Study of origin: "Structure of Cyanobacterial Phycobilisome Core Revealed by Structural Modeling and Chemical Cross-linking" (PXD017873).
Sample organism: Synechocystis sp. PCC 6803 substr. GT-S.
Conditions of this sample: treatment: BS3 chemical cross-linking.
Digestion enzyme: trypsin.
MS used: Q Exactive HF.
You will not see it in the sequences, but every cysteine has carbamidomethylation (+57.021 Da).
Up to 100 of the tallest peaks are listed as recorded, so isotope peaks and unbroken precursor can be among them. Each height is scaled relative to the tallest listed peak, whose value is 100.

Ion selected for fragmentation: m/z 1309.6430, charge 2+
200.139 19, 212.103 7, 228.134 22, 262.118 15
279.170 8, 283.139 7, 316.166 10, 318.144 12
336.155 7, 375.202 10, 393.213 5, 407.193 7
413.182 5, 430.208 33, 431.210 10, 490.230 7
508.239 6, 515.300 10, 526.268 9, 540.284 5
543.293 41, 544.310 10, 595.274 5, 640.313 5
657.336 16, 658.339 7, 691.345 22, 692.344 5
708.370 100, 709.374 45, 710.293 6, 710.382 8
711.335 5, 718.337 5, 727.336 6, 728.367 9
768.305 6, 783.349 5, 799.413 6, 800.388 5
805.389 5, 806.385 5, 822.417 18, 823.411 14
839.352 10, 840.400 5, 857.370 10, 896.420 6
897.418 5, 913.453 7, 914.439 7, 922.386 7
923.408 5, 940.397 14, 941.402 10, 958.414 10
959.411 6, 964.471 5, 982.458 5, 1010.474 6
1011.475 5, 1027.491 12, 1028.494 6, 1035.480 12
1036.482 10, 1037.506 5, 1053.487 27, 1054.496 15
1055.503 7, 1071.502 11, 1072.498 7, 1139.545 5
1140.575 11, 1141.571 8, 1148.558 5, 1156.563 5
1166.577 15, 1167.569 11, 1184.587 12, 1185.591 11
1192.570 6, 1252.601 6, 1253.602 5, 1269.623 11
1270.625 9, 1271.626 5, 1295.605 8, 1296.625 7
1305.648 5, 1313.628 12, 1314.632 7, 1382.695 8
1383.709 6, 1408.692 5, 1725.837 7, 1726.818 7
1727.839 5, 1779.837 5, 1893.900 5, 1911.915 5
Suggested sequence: ATYATSDFTLLELNNAANPAFNLF
Match confidence: very strong, 99%
Modified residues: none | Calculated mass: 2617.2700 Da | Error: +0.5 ppm | Matched intensity: 66% | Bond coverage: 17 of 23 | Protein match: Protease 1 (P15636) | Taxon: Achromobacter lyticus | Precursor neutral mass: 2617.271 Da | Peptide ends: one end was not made by the enzyme | Order not shown by the fragments: A1-Y3, N14-A16, P19-A20, L23-F24
Peak assignments:
279.170 → y2
393.213 → y3
540.284 → y4
708.370 → y6
822.417 → y7
1192.570 → y11
1305.648 → y12
336.155 → b3
407.193 → b4
508.239 → b5
595.274 → b6
710.293 → b7
857.370 → b8
958.414 → b9
1071.502 → b10
1184.587 → b11
1313.628 → b12
1725.837 → b16
375.202 → y3-H2O
691.345 → y6-NH3
805.389 → y7-NH3
318.144 → b3-H2O
490.230 → b5-H2O
839.352 → b8-H2O
940.397 → b9-H2O
1053.487 → b10-H2O
1166.577 → b11-H2O
1295.605 → b12-H2O
1408.692 → b13-H2O
1779.837 → b17-NH3
1893.900 → b18-NH3
200.139 → int LN-CO
212.103 → int NP
228.134 → int LN
262.118 → int FN
283.139 → int ANP
316.166 → int PAF
430.208 → int NPAF
543.293 → int PAFNL
431.210 → int NPAF iso1
692.344 → y6-NH3 iso1
709.374 → y6 iso1
710.382 → y6 iso2
806.385 → y7-NH3 iso1
941.402 → b9-H2O iso1
959.411 → b9 iso1
1054.496 → b10-H2O iso1
1055.503 → b10-H2O iso2
1072.498 → b10 iso1
1185.591 → b11 iso1
1314.632 → b12 iso1